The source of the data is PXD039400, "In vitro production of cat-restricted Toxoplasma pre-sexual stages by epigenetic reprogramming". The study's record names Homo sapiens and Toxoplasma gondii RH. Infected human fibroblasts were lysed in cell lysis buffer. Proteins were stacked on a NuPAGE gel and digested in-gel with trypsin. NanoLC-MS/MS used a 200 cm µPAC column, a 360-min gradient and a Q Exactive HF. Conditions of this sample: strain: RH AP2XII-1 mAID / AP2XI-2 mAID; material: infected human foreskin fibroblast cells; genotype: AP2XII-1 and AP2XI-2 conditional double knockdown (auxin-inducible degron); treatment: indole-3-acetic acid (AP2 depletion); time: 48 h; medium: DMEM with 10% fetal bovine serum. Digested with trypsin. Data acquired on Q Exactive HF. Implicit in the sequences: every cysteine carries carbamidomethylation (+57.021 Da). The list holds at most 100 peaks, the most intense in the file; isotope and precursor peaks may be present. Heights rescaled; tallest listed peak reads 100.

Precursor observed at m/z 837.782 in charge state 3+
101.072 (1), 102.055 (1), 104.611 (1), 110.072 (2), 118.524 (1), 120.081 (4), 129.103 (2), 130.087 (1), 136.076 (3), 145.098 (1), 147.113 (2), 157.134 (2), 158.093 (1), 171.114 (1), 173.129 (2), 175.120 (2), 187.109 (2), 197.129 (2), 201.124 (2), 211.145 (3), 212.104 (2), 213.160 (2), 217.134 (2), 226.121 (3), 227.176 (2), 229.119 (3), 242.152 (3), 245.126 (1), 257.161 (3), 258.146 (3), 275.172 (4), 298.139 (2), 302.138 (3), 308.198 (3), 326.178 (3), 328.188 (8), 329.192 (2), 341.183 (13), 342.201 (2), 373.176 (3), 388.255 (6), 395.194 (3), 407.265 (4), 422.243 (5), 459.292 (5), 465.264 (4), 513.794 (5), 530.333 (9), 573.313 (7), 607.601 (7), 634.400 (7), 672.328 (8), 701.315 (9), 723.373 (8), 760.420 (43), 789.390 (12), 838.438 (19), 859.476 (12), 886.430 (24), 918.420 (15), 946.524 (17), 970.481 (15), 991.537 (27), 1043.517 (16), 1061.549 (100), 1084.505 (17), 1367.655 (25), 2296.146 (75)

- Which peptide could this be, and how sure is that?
  NPPIVLLDEATSSLDSVTEAAIQK (99%)

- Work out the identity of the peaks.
  y1 (147.113), y2 (275.172), y3 (388.255), y4 (459.292), y5 (530.333), y7 (760.420), y9 (946.524), y10 (1061.549), b2 (212.104), b4 (422.243), b6 (634.400), b9 (991.537), y1-H2O (129.103), y1-NH3 (130.087), y2-H2O (257.161), y2-NH3 (258.146), SL-CO internal (173.129), SV internal (187.109), SL internal (201.124), PI internal (211.145), IV internal (213.160), LL internal (227.176), LD internal (229.119), IQ internal (242.152), PPI internal (308.198), LLD internal (342.201), PPIV internal (407.265), Q immonium (101.072), E immonium (102.055)

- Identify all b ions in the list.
  b2, b4, b6 and b9.

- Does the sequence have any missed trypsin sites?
  Zero missed sites.

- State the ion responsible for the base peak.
  Peak m/z 1061.549 -> y10: the last 10 residues (DSVTEAAIQK), charge 1+.